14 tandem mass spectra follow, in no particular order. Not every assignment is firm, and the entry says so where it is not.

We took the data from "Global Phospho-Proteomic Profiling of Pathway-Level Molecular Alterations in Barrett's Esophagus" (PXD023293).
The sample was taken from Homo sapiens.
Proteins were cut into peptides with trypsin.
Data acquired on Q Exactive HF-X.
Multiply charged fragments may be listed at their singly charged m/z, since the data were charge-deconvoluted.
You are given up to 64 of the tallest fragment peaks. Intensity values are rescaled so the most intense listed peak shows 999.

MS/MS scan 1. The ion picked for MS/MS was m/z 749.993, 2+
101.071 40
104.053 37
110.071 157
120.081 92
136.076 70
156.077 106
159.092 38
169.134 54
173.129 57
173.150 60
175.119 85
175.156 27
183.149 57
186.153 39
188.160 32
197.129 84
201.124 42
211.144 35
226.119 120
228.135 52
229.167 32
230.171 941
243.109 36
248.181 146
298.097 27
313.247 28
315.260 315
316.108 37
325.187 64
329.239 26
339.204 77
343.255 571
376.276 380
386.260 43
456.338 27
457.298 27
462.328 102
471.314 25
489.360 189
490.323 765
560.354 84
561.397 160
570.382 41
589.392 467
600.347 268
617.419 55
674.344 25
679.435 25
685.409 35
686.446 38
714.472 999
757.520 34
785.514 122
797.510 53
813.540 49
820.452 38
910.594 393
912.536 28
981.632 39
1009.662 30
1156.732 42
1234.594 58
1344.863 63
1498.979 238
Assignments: 376.276 [y1 +K[+229.1629]], 489.360 [y2 +L], 617.419 [y3 +Q], 714.472 [y4 +P], 813.540 [y5 +V], 910.594 [y6 +P], 1009.662 [y7 +V], 1156.732 [y8 +F], 343.255 [b1 +[+229.1629]-I], 490.323 [b2 +F], 589.392 [b3 +V], 686.446 [b4 +P], 785.514 [b5 +V], 315.260 [a1], 462.328 [a2], 561.397 [a3], 757.520 [a5], 1498.979 [precursor], 169.134 [int(VP-CO)], 197.129 [int(VP)], 226.119 [int(PQ)], 325.187 [int(VPQ)], 339.204 [int(PQL)], 101.071 [Q immonium], 120.081 [F immonium], 230.171 [whole tag]
Leading candidate: [+229.1629]-IFVPVPQLK[+229.1629] 99%

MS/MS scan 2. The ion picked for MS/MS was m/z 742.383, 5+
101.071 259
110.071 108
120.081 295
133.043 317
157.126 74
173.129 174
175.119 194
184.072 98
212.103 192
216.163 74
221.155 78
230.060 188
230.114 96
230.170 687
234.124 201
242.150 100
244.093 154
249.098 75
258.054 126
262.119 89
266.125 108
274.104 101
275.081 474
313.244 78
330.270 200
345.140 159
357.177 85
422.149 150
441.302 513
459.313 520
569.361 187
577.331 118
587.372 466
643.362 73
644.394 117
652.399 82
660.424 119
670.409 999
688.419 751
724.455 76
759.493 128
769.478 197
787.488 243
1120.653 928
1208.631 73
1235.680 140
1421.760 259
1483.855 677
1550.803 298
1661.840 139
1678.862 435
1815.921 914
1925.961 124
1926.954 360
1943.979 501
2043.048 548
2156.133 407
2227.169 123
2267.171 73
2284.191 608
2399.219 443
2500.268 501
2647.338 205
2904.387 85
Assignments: 175.119 [y1 +R], 577.331 [y5], 1120.653 [y8 +GK[+229.1629]E], 1235.680 [y9 +D], 1421.760 [y10 +W], 1550.803 [y11 +E], 1678.862 [y12 +Q], 1815.921 [y13 +H], 1943.979 [y14 +Q], 2043.048 [y15 +V], 2156.133 [y16 +L], 2227.169 [y17 +A], 2284.191 [y18 +G], 2399.219 [y19 +D], 2500.268 [y20 +T], 2647.338 [y21 +F], 459.313 [b2 +[+229.1629]-KT], 587.372 [b3 +Q], 688.419 [b4 +T], 787.488 [b5 +V], 1208.631 [b8 +C[+57.0215]NF], 1661.840 [y12-NH3], 1925.961 [y14-H2O], 1926.954 [y14-NH3], 2267.171 [y18-NH3], 2904.387 [y23-NH3], 441.302 [b2-H2O], 221.155 [b2-H2O^2], 569.361 [b3-H2O], 670.409 [b4-H2O], 769.478 [b5-H2O], 330.270 [a1], 660.424 [a4], 759.493 [a5], 212.103 [int(TQ-H2O)], 230.114 [int(TQ)], 234.124 [int(NF-CO)], 242.150 [int(GAL)], 244.093 [int(DGA)], 262.119 [int(NF)], 266.125 [int(QH)], 274.104 [int(TDG)], 275.081 [int(C[+57.0215]N)], 345.140 [int(TDGA)], 357.177 [int(DGAL)], 422.149 [int(C[+57.0215]NF)], 101.071 [Q immonium], 110.071 [H immonium], 120.081 [F immonium], 133.043 [C(cam) immonium], 230.170 [whole tag]
Leading candidate: [+229.1629]-KTQTVC[+57.0215]NFTDGALVQHQEWDGK[+229.1629]ESTITR 95%

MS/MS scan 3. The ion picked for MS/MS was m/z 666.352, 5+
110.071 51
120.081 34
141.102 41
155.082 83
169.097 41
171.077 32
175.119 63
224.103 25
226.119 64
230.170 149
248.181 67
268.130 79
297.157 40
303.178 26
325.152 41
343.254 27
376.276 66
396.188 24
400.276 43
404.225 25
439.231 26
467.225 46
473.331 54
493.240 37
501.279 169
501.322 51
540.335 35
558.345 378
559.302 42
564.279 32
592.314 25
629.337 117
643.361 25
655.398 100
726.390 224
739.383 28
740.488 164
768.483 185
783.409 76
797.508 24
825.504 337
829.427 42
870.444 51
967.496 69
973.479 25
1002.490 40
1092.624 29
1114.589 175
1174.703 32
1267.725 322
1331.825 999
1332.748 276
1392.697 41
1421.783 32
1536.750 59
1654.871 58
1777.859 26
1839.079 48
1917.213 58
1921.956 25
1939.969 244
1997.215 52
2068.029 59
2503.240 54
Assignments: 175.119 [y1 +R], 303.178 [y3 +GA], 404.225 [y4 +T], 501.279 [y5 +P], 629.337 [y7 +AG], 726.390 [y8 +P], 783.409 [y9 +G], 870.444 [y10 +S], 967.496 [y11 +P], 1654.871 [y16], 1939.969 [y19 +P[+15.9949]GD], 2068.029 [y21 +GA], 2503.240 [y26], 400.276 [b2 +[+229.1629]-GL], 501.322 [b3 +T], 558.345 [b4 +G], 655.398 [b5 +P], 768.483 [b6 +I], 825.504 [b7 +G], 1092.624 [b10 +PP[+15.9949]G], 1921.956 [y19-H2O], 540.335 [b4-H2O], 473.331 [a3], 740.488 [a6], 797.508 [a7], 141.102 [int(PA-CO)], 155.082 [int(GP)], 169.097 [int(PA)], 171.077 [int(P[+15.9949]G)], 226.119 [int(GPA)], 268.130 [int(GPP[+15.9949])], 297.157 [int(PAGA)], 325.152 [int(GPP[+15.9949]G)], 396.188 [int(P[+15.9949]GPAG)], 467.225 [int(P[+15.9949]GPAGA)], 493.240 [int(PP[+15.9949]GPAG)], 643.361 [int(P[+15.9949]GDK[+229.1629])], 829.427 [int(P[+15.9949]GDK[+229.1629]GE)], 230.170 [whole tag]
Leading candidate: [+229.1629]-GLTGPIGPP[+15.9949]GPAGAP[+15.9949]GDK[+229.1629]GESGPSGPAGPTGAR 70%

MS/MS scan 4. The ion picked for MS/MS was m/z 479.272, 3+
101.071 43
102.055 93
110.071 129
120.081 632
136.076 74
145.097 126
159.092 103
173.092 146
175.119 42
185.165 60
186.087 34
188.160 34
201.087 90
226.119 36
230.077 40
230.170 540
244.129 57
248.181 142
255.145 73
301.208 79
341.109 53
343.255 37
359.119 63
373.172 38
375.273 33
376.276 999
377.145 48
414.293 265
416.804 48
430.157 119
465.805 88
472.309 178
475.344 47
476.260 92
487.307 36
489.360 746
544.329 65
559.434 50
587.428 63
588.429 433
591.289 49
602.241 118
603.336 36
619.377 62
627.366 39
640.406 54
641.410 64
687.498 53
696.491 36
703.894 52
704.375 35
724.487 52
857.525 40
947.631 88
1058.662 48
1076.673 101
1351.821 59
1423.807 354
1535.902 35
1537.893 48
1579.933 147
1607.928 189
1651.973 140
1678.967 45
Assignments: 376.276 [y1 +K[+229.1629]], 489.360 [y2 +L], 588.429 [y3 +V], 687.498 [y4 +V], 173.092 [b2 +TA], 244.129 [b3 +A], 373.172 [b4 +E], 602.241 [b6 +ND], 226.119 [b3-H2O], 145.097 [a2], 201.087 [int(AE)], 230.077 [int(ND)], 341.109 [int(END-H2O)], 359.119 [int(END)], 377.145 [int(NDF)], 430.157 [int(AEND)], 102.055 [E immonium], 120.081 [F immonium], 230.170 [whole tag]
Leading candidate: TAAENDFVVLK[+229.1629] 99%

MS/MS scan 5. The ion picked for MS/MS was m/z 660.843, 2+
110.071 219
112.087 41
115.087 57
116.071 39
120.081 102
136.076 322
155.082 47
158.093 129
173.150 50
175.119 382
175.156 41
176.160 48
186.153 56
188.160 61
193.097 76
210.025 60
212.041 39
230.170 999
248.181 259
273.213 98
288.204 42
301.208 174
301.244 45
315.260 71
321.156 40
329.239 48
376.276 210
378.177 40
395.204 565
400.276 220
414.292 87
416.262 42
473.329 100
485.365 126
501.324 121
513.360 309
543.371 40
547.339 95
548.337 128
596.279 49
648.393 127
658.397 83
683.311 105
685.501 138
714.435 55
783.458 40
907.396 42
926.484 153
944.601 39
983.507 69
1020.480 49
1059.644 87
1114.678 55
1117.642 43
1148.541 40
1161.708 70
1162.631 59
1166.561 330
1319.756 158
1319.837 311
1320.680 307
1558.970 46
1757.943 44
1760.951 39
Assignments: 175.119 [y1 +R], 395.204 [y3 +GY], 907.396 [y7], 1020.480 [y8 +L], 301.208 [b1 +[+229.1629]-A], 414.292 [b2 +L], 501.324 [b3 +S], 648.393 [b4 +F], 926.484 [b6 +YD], 983.507 [b7 +G], 158.093 [y1-NH3], 321.156 [y2-NH3], 378.177 [y3-NH3], 273.213 [a1], 473.329 [a3], 1320.680 [precursor], 112.087 [R-NH3 immonium], 120.081 [F immonium], 136.076 [Y immonium], 230.170 [whole tag]
Leading candidate: [+229.1629]-ALSFYDGYR 99%

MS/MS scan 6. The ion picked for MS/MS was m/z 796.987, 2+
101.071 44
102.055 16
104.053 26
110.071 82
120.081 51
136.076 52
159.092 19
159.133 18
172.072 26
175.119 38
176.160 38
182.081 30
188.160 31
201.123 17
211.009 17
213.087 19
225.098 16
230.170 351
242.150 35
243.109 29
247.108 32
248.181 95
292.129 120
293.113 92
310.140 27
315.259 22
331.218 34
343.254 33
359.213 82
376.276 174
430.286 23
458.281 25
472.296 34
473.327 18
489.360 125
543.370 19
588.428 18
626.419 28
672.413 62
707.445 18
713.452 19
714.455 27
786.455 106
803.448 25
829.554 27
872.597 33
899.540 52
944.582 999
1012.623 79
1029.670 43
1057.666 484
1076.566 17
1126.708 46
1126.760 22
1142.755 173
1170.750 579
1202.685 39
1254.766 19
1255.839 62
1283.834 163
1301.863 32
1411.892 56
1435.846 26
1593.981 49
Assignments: 182.081 [y1 +Y], 310.140 [y2 +Q], 359.213 [b1 +[+229.1629]-E], 472.296 [b2 +I], 829.554 [b3 +K[+229.1629]], 944.582 [b4 +D], 1057.666 [b5 +I], 1170.750 [b6 +L], 1283.834 [b7 +I], 1411.892 [b8 +Q], 292.129 [y2-H2O], 293.113 [y2-NH3], 331.218 [a1], 1029.670 [a5], 1142.755 [a6], 1255.839 [a7], 242.150 [int(IQ)], 101.071 [Q immonium], 102.055 [E immonium], 136.076 [Y immonium], 230.170 [whole tag]
Leading candidate: [+229.1629]-EIK[+229.1629]DILIQY 99%

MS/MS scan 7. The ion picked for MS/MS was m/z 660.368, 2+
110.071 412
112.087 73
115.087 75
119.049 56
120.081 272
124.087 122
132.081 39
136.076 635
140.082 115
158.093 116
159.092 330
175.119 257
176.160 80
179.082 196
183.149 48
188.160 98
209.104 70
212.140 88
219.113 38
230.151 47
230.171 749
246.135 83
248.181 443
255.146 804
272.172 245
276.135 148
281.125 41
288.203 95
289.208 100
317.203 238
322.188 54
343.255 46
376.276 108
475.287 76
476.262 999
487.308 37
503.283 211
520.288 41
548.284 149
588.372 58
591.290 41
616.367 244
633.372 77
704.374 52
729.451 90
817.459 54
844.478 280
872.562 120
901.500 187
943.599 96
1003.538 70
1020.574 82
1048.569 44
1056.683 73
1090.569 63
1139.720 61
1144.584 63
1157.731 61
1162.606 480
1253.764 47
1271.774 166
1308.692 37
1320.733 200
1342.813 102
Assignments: 175.119 [y1 +R], 272.172 [y2 +P], 476.262 [y4 +GF], 591.290 [y5 +D], 704.374 [y6 +L], 817.459 [y7 +L], 1003.538 [y8 +W], 317.203 [b1 +[+229.1629]-S], 503.283 [b2 +W], 616.367 [b3 +L], 729.451 [b4 +L], 844.478 [b5 +D], 901.500 [b6 +G], 1048.569 [b7 +F], 158.093 [y1-NH3], 255.146 [y2-NH3], 289.208 [a1], 475.287 [a2], 588.372 [a3], 1020.574 [a7], 112.087 [R-NH3 immonium], 120.081 [F immonium], 159.092 [W immonium], 230.171 [whole tag]
Leading candidate: [+229.1629]-SWLLDGFPR 99%

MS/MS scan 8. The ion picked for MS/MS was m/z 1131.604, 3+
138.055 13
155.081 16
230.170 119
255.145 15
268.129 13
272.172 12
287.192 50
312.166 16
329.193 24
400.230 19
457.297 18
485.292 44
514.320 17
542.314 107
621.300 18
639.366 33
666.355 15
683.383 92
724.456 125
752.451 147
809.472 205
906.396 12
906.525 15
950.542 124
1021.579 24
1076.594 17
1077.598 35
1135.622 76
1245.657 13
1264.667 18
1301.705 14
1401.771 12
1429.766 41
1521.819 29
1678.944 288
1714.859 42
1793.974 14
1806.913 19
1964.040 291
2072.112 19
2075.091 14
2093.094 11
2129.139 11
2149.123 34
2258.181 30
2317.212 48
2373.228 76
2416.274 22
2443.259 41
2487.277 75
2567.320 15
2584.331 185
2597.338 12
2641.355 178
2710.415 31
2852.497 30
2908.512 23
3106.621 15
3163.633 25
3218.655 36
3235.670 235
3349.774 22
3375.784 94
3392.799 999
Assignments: 272.172 [y2 +PR], 329.193 [y3 +G], 400.230 [y4 +A], 683.383 [y7 +P[+15.9949]GI], 950.542 [y10 +PGL], 1021.579 [y11 +A], 1135.622 [y13 +GG], 1264.667 [y14 +E], 1678.944 [y16 +K[+229.1629]G], 1793.974 [y17 +D], 1964.040 [y19 +P[+15.9949]G], 2149.123 [y21 +GQ], 2317.212 [y23 +PA], 2487.277 [y25 +P[+15.9949]G], 2584.331 [y26 +P], 2641.355 [y27 +G], 2908.512 [y30 +GPI], 3106.621 [y32 +PT], 287.192 [b1 +[+229.1629]-G], 485.292 [b3 +PT], 542.314 [b4 +G], 639.366 [b5 +P], 752.451 [b6 +I], 809.472 [b7 +G], 906.525 [b8 +P], 1076.594 [b10 +P[+15.9949]G], 1301.705 [b13 +PAG], 1429.766 [b14 +Q], 1714.859 [b17 +P[+15.9949]GD], 2072.112 [b18 +K[+229.1629]], 2129.139 [b19 +G], 2258.181 [b20 +E], 2443.259 [b23 +GGA], 2597.338 [b25 +PG], 2710.415 [b26 +L], 255.145 [y2-NH3], 312.166 [y3-NH3], 666.355 [y7-NH3], 2567.320 [y26-NH3], 457.297 [a3], 514.320 [a4], 724.456 [a6], 1401.771 [a14], 3392.799 [precursor], 155.081 [int(GP)], 268.129 [int(GPP[+15.9949])], 230.170 [whole tag]
Leading candidate: [+229.1629]-GPTGPIGPP[+15.9949]GPAGQP[+15.9949]GDK[+229.1629]GEGGAPGLP[+15.9949]GIAGPR 75%

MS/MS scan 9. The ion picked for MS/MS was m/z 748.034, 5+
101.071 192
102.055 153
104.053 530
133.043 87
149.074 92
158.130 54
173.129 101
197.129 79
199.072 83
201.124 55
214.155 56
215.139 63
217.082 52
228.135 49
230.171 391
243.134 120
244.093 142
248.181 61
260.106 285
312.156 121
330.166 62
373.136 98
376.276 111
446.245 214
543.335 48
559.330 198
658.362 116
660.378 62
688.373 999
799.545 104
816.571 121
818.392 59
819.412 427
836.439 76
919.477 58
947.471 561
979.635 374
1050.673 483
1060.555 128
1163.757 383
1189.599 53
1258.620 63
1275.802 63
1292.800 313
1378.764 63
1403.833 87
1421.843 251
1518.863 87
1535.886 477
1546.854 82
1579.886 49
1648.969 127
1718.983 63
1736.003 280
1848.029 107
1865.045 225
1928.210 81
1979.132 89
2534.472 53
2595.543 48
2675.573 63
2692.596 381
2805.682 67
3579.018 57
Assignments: 376.276 [y1 +K[+229.1629]], 1928.210 [y12], 2595.543 [y18], 2692.596 [y19 +P], 2805.682 [y20 +L], 543.335 [b3 +[+229.1629]-EAL], 658.362 [b4 +D], 818.392 [b5 +C[+57.0215]], 2675.573 [y19-NH3], 101.071 [Q immonium], 102.055 [E immonium], 133.043 [C(cam) immonium], 230.171 [whole tag]
Leading candidate: [+229.1629]-EALDC[+57.0215]ILPPTRPTDK[+229.1629]PLRLPLQDVYK[+229.1629] 90%

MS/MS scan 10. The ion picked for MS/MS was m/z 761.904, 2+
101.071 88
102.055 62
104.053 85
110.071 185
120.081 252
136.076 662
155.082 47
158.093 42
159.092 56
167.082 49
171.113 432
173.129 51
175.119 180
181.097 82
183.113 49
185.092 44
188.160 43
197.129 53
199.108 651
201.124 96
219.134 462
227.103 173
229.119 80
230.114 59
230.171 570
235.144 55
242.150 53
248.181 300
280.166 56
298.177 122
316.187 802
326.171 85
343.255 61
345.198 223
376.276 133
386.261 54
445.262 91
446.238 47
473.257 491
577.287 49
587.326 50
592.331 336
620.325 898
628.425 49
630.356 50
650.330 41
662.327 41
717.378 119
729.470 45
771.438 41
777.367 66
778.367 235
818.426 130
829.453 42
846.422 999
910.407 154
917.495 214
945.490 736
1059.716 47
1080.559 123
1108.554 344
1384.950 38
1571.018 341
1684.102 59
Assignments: 219.134 [y2 +TV], 316.187 [y3 +P], 345.198 [b1 +[+229.1629]-D], 473.257 [b2 +Q], 620.325 [b3 +F], 717.378 [b4 +P], 846.422 [b5 +E], 945.490 [b6 +V], 1108.554 [b7 +Y], 201.124 [y2-H2O], 298.177 [y3-H2O], 445.262 [a2], 592.331 [a3], 818.426 [a5], 917.495 [a6], 1080.559 [a7], 171.113 [int(PT-CO)], 181.097 [int(PT-H2O)], 197.129 [int(VP)], 199.108 [int(PT)], 227.103 [int(PE)], 229.119 [int(EV)], 326.171 [int(PEV)], 101.071 [Q immonium], 102.055 [E immonium], 120.081 [F immonium], 136.076 [Y immonium], 230.171 [whole tag]
Leading candidate: [+229.1629]-DQFPEVYVPTV 99%

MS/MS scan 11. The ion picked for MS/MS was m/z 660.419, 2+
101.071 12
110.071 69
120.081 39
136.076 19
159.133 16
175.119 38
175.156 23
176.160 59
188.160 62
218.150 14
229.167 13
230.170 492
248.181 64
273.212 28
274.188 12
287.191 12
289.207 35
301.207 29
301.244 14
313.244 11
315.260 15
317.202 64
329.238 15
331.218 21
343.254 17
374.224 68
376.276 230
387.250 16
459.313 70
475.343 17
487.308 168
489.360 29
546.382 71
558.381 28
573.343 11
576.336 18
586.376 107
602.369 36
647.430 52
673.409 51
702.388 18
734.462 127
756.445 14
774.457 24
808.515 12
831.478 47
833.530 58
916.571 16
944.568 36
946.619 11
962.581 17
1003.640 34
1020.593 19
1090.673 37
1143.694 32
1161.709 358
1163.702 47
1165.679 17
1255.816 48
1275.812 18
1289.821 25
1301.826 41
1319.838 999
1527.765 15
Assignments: 376.276 [y1 +K[+229.1629]], 489.360 [y2 +L], 546.382 [y3 +G], 647.430 [y4 +T], 734.462 [y5 +S], 833.530 [y6 +V], 946.619 [y7 +L], 1003.640 [y8 +G], 317.202 [b1 +[+229.1629]-S], 374.224 [b2 +G], 487.308 [b3 +L], 586.376 [b4 +V], 673.409 [b5 +S], 774.457 [b6 +T], 831.478 [b7 +G], 944.568 [b8 +L], 756.445 [b6-H2O], 289.207 [a1], 459.313 [a3], 558.381 [a4], 916.571 [a8], 1319.838 [precursor], 230.170 [whole tag]
Leading candidate: [+229.1629]-SGLVSTGLK[+229.1629] 99%

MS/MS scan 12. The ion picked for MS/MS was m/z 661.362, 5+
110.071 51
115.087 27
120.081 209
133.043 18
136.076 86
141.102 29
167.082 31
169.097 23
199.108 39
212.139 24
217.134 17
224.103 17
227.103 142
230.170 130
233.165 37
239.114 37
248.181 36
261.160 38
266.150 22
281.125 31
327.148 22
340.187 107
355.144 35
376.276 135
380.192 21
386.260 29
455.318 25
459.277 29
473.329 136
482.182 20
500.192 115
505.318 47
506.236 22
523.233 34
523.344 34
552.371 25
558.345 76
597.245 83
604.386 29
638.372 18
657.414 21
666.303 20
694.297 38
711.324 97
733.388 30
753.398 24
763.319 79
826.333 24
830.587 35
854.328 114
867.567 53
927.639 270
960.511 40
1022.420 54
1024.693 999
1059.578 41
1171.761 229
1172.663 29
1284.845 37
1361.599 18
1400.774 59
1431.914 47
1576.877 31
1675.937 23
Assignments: 376.276 [y1 +K[+229.1629]], 473.329 [y2 +P], 830.587 [y3 +K[+229.1629]], 927.639 [y4 +P], 1024.693 [y5 +P], 1171.761 [y6 +F], 1284.845 [y7 +L], 1431.914 [y8 +F], 239.114 [b2 +TH], 500.192 [b4 +TC[+57.0215]], 597.245 [b5 +P], 694.297 [b6 +P], 854.328 [b7 +C[+57.0215]], 1022.420 [b9 +PA], 1361.599 [b12 +PEL], 455.318 [y2-H2O], 482.182 [b4-H2O], 666.303 [a6], 826.333 [a7], 141.102 [int(PA-CO)], 169.097 [int(PA)], 199.108 [int(PE-CO)], 227.103 [int(PE)], 233.165 [int(FL-CO)], 261.160 [int(FL)], 266.150 [int(PAP)], 340.187 [int(PEL)], 355.144 [int(C[+57.0215]PP)], 523.233 [int(PPC[+57.0215]PA)], 552.371 [int(PPK[+229.1629])], 110.071 [H immonium], 120.081 [F immonium], 133.043 [C(cam) immonium], 230.170 [whole tag]
Leading candidate: THTC[+57.0215]PPC[+57.0215]PAPELLGGPSVFLFPPK[+229.1629]PK[+229.1629] 99%

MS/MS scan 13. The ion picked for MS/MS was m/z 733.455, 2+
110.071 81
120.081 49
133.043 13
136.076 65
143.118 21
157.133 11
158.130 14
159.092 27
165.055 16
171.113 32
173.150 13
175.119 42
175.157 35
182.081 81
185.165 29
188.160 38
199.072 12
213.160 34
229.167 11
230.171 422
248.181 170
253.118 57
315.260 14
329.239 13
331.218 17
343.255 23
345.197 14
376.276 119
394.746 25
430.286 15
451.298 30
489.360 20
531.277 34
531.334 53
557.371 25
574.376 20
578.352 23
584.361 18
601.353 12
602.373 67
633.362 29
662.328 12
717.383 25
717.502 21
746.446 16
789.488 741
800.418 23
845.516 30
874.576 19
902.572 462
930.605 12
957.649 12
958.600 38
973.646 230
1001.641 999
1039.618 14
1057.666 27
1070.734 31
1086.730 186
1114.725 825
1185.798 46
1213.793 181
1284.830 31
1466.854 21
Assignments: 182.081 [y1 +Y], 253.118 [y2 +A], 789.488 [b3 +[+229.1629]-SK[+229.1629]D], 902.572 [b4 +I], 1001.641 [b5 +V], 1114.725 [b6 +L], 1213.793 [b7 +V], 1284.830 [b8 +A], 874.576 [a4], 973.646 [a5], 1086.730 [a6], 1185.798 [a7], 143.118 [int(VA-CO)], 171.113 [int(VA)], 185.165 [int(IV-CO)], 213.160 [int(IV)], 136.076 [Y immonium], 230.171 [whole tag]
Leading candidate: [+229.1629]-SK[+229.1629]DIVLVAY 99%

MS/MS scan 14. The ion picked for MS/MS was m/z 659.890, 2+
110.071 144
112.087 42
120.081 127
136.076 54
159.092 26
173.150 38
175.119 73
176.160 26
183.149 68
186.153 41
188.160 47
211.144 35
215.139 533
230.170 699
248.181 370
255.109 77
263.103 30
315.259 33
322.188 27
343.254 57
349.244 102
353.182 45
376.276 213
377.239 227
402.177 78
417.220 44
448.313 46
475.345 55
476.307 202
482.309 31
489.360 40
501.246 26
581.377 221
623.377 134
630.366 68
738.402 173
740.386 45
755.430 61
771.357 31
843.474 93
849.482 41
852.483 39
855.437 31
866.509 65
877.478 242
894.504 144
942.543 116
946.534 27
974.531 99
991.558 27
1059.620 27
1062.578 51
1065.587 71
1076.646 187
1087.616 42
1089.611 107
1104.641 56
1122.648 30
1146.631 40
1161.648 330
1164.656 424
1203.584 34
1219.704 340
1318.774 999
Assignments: 215.139 [y2 +PV], 581.377 [y5 +RPL], 843.474 [y7 +FD], 942.543 [y8 +V], 377.239 [b1 +[+229.1629]-F], 476.307 [b2 +V], 623.377 [b3 +F], 738.402 [b4 +D], 894.504 [b5 +R], 991.558 [b6 +P], 1104.641 [b7 +L], 877.478 [b5-NH3], 974.531 [b6-NH3], 1087.616 [b7-NH3], 349.244 [a1], 448.313 [a2], 866.509 [a5], 1076.646 [a7], 1318.774 [precursor], 112.087 [R-NH3 immonium], 120.081 [F immonium], 230.170 [whole tag]
Leading candidate: [+229.1629]-FVFDRPLPV 99%